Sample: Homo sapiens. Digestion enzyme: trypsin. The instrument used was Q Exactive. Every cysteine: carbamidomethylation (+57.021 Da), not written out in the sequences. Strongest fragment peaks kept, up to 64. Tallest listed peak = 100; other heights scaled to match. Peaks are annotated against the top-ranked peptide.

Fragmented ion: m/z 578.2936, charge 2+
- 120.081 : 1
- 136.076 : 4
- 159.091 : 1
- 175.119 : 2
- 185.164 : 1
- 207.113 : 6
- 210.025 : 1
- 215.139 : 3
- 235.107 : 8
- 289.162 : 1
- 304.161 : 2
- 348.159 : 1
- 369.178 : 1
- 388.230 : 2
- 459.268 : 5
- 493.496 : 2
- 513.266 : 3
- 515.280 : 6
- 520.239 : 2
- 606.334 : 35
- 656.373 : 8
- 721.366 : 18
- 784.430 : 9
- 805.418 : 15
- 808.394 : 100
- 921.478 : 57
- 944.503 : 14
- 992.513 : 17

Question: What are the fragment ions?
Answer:
mz,ion
175.119,y1
289.162,y3
388.230,y4
459.268,y5
606.334,y6
721.366,y7
808.394,y8
921.478,y9
992.513,y10
235.107,b2
207.113,a2
120.081,Imm-F
136.076,Imm-Y

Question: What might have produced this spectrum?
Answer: YAISDFAVGGR
Posterior probability: 0.99

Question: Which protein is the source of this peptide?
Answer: Laminin subunit gamma-1 (LAMC1, P11047), residues 275 to 285.